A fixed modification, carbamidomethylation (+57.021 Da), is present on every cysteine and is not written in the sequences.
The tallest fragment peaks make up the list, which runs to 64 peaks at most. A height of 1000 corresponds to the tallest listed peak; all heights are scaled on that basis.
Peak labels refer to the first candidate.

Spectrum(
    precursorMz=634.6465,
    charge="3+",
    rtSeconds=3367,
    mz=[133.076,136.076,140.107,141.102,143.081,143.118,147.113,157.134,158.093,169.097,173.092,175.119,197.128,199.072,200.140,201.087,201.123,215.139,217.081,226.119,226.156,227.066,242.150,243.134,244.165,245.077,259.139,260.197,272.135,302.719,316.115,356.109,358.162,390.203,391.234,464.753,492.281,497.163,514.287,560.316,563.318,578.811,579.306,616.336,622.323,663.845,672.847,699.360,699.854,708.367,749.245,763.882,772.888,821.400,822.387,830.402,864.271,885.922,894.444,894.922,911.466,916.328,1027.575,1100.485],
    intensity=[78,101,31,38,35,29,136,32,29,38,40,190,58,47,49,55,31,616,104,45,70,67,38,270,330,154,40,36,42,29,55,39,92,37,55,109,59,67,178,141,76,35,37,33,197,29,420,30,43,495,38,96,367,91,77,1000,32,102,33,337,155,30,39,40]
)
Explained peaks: 175.119: y1 +R, 560.316: y5, 464.753: y8++ +PRD, 1027.575: y9 +V, 514.287: y9++, 578.811: y10++ +E, 622.323: y11++ +S, 672.847: y12++ +T, 708.367: y13++ +A, 772.888: y14++ +E, 830.402: y15++ +D, 894.922: y16++ +E, 243.134: b2 +LE, 358.162: b3 +D, 158.093: y1-NH3, 272.135: y2-NH3, 911.466: y8-NH3, 663.845: y12-H2O++, 699.360: y13-H2O++, 699.854: y13-NH3++, 763.882: y14-H2O++, 821.400: y15-H2O++, 885.922: y16-H2O++, 215.139: a2, 173.092: int(AT), 197.128: int(VP), 199.072: int(SE-H2O), 201.087: int(EA), 217.081: int(SE), 227.066: int(ED-H2O), 245.077: int(ED), 316.115: int(DEA)
Top hit: LEDEATSEVPRDTAVNR [99%]
PTMs: none
Molecular formula: C77H128N24O32
Calculated mass: 1900.9126 Da
Precursor mass error: +2.6 ppm
Explained intensity: 76%
Bond coverage: 11 of 16
From protein: Nucleoporin_N domain-containing protein (npp-8, Q95Y15)
Residues whose order the peaks leave open: P10-D12, T13-N16

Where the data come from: The study covers Caenorhabditis elegans and Homo sapiens. Digestion of the proteins employed trypsin. Acquisition: HCD on Q Exactive HF.